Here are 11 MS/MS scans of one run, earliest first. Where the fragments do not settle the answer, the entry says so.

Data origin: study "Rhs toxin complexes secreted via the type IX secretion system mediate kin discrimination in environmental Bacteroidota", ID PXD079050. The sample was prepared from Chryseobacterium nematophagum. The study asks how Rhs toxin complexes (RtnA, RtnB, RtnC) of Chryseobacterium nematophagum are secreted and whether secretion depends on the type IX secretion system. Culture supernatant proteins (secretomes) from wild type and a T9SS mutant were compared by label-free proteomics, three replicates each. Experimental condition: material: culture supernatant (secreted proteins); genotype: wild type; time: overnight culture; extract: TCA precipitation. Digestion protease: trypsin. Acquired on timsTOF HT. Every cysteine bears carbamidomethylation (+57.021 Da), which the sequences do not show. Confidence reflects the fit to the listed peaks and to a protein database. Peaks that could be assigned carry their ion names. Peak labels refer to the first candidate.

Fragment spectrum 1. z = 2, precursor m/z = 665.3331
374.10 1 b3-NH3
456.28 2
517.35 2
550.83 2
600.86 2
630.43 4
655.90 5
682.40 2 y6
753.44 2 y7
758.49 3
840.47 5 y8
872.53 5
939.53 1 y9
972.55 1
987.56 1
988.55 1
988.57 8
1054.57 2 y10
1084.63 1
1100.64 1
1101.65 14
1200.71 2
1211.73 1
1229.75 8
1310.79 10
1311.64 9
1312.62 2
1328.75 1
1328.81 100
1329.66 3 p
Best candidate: QM[Oxidation]DVSAGTIHVR
Probability: 0.90
Next best: none
Precursor mass error: +0.7 ppm
Further peaks fit a co-eluting peptide: VKIDNQIITRK [z=2] - b4 456.28, y4 517.35, y5 630.43, y6 758.49, y7 872.53, y8 987.56, y9 1100.64

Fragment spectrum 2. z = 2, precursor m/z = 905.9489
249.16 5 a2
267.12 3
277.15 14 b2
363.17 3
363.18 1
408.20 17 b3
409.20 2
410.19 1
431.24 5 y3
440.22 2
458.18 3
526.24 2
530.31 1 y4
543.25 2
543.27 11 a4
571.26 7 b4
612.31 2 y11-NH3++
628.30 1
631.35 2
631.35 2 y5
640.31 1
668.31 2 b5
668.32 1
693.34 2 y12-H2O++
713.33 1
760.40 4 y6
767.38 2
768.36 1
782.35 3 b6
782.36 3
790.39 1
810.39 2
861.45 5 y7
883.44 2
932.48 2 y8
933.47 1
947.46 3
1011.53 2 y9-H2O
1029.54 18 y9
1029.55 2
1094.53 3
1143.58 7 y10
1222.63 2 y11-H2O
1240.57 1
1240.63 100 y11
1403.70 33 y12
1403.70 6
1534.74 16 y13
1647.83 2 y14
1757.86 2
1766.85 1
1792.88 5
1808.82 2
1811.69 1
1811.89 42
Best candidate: YIMYPNPATETVHFK
Probability: 0.99
Next best: none
Precursor mass error: +4.0 ppm

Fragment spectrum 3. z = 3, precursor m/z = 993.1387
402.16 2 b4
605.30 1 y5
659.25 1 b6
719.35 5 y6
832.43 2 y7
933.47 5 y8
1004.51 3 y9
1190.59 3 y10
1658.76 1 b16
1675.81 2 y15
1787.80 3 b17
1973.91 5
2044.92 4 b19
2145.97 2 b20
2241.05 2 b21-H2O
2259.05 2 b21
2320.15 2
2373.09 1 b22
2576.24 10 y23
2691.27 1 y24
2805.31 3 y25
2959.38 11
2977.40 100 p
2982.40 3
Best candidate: TANDPCPSGFRVPTSAEWATLNTNNTR
Probability: 0.90
Next best: none
Precursor mass error: +5.3 ppm

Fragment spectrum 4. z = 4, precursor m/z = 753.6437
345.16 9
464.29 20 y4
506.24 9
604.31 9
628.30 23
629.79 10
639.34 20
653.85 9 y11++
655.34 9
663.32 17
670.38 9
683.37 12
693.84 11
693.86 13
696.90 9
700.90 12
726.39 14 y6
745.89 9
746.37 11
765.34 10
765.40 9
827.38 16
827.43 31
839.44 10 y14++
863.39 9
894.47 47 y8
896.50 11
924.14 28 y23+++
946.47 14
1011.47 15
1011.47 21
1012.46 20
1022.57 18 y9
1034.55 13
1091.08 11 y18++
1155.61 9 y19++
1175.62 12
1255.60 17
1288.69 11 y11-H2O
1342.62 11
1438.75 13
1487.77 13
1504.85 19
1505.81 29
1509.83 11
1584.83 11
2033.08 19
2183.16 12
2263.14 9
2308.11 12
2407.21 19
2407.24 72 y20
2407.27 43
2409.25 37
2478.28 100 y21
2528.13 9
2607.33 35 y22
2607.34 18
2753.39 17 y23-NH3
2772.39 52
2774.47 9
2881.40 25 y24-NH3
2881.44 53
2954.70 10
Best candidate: LQYEAPEFDKIKNEHFKPAFDFGLK
Probability: 0.99
Next best: none
Precursor mass error: +7.6 ppm

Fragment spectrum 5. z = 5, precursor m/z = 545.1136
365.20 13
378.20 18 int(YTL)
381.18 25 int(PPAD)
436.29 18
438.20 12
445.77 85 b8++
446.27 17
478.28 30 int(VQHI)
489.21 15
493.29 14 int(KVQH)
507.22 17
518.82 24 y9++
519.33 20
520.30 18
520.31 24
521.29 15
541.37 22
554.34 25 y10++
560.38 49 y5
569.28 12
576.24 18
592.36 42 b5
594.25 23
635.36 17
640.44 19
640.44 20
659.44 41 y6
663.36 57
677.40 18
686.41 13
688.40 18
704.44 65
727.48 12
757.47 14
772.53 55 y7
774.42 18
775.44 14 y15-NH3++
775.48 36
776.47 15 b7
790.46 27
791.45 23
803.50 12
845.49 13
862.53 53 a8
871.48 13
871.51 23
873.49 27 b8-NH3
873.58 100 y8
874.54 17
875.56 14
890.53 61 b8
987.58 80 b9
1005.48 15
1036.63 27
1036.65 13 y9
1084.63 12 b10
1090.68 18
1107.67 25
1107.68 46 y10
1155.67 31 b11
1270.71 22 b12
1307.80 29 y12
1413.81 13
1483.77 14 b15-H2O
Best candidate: VKVQHIANPPADGSSIAYTLVKVVSK
Probability: 0.99
Next best: none
Precursor mass error: +3.3 ppm

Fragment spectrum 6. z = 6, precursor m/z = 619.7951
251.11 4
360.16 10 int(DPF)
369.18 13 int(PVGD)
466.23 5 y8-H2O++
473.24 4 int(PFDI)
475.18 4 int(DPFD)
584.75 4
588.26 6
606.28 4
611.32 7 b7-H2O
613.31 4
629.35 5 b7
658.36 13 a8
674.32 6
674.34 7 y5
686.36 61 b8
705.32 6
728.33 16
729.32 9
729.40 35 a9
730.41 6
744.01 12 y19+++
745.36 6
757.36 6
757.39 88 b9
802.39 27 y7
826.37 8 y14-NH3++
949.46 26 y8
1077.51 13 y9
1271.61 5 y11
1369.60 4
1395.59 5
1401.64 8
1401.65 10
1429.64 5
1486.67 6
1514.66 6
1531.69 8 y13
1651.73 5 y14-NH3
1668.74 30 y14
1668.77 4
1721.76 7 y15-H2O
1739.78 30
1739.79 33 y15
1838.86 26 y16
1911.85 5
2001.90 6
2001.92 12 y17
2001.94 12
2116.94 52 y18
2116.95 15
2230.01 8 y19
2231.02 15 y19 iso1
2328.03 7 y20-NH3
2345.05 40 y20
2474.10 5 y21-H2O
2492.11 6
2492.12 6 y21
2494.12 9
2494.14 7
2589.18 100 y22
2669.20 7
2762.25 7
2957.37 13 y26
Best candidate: ARGVTGSGAPVGDPFDIDYVAHEMGHQFGANHTFR
Probability: 0.99
Next best: none
Precursor mass error: +1.1 ppm

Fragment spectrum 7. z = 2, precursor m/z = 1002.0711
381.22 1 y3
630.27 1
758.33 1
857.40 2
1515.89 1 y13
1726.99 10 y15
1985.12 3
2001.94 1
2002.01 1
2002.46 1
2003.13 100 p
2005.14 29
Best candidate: IYPNPVKDLLNIELPHK
Probability: 0.60
Next best: none of these (0.40)

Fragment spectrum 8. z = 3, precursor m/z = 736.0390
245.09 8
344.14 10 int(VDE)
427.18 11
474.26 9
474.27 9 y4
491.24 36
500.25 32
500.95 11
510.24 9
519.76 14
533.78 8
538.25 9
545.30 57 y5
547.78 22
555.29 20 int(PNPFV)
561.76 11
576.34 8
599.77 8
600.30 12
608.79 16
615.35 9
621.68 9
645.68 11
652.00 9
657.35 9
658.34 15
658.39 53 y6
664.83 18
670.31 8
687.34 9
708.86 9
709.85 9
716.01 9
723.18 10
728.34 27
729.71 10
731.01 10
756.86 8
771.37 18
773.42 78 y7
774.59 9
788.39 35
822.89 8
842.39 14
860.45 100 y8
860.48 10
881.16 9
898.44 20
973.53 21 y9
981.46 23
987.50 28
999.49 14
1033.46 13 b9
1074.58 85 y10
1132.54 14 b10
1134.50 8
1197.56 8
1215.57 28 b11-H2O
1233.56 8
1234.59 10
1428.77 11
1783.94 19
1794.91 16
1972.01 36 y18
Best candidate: AYPNPFVDEVTISDIANVNK
Probability: 0.90
Next best: none
Precursor mass error: -0.1 ppm

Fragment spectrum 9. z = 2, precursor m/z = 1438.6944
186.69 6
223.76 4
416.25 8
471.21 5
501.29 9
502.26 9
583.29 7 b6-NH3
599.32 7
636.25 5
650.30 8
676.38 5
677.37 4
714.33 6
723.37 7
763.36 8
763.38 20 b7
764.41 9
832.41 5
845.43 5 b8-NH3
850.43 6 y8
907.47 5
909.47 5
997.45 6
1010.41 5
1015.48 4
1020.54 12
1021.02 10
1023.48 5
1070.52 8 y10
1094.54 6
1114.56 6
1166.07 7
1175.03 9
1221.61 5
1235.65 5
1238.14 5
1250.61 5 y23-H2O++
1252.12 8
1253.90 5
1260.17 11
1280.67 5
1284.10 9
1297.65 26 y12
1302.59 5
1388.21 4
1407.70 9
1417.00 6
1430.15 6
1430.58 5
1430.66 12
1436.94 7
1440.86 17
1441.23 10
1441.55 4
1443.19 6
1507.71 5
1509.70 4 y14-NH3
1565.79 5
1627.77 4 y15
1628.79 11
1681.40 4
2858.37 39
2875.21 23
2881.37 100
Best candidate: MLNGLAYVSYHTNDNLYGSSPYGALR
Probability: 0.90
Next best: none
Precursor mass error: +5.0 ppm

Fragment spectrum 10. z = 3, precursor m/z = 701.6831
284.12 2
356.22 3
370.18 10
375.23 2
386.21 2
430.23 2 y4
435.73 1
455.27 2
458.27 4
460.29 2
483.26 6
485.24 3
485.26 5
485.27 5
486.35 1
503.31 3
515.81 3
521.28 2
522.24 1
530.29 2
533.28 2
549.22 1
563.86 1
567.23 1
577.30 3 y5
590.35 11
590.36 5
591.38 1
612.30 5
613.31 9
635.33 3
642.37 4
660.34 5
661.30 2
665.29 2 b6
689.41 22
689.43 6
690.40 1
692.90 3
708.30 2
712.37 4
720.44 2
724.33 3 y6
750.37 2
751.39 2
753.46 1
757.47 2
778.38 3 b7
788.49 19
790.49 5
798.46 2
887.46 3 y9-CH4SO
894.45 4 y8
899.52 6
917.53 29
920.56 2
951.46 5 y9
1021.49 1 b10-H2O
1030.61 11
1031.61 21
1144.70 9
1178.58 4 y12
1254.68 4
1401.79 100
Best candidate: SMVSPYIFGGIGGLM[Oxidation]FDAPK
Probability: 0.90
Next best: none
Precursor mass error: +2.8 ppm

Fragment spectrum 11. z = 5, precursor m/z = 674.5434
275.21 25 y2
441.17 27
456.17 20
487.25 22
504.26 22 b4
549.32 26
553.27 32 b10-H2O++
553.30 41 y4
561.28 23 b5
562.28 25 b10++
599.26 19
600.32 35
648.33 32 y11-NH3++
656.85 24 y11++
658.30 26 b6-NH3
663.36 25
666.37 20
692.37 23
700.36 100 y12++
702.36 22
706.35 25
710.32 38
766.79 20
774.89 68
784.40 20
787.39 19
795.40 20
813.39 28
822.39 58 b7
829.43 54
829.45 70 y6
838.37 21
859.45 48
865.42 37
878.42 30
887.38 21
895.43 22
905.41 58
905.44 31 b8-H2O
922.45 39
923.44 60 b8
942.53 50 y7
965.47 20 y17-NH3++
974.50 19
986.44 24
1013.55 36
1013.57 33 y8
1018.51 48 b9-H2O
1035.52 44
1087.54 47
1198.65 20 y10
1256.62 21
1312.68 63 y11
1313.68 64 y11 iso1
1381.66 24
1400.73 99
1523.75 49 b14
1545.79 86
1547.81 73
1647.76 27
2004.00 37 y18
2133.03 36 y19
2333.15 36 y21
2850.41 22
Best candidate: FREAGNFTISLEGTEGLFSNGQAIYLYDKK
Probability: 0.99
Next best: none
Precursor mass error: +2.4 ppm